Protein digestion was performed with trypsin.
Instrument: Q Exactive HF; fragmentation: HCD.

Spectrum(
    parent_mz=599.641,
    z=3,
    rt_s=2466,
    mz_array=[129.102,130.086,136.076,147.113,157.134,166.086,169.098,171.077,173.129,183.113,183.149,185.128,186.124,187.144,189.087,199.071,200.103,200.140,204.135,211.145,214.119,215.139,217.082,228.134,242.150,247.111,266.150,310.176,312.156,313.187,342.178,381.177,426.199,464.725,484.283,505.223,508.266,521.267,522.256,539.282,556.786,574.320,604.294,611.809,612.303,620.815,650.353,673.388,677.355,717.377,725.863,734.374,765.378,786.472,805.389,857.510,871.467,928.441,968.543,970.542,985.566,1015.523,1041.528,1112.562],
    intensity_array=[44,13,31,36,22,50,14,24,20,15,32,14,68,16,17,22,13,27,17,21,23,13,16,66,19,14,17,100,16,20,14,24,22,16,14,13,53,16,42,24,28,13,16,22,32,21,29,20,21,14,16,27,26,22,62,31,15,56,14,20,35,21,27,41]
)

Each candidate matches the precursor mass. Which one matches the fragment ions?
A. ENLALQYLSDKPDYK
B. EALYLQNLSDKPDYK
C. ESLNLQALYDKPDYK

C, i.e. ESLNLQALYDKPDYK.

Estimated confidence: near certain
What each peak is: 310.18 y(2); 228.13 internal LN; 928.44 y(7); 129.10 y(1)-H2O; 522.26 y(4); 1112.56 y(9); 147.11 y(1); 612.30 y(10)-NH3^2; 136.08 imm. Y; 650.35 y(5); 556.79 y(9)^2; 1041.53 y(8); 200.14 internal LN-CO; 734.37 y(12)^2; 765.38 y(6); 539.28 b(5)-H2O; 199.07 b(2)-H2O; 426.20 b(4)-H2O; 611.81 y(10)-H2O^2; 157.13 internal AL-CO; 677.36 y(11)^2; 620.82 y(10)^2; 313.19 internal LQA; 242.15 internal LQ; 189.09 a(2); 464.73 y(7)^2; 725.86 y(12)-NH3^2; 217.08 b(2); 521.27 y(8)^2; 312.16 b(3)-H2O; 185.13 internal AL; 200.10 internal QA; 130.09 y(1)-NH3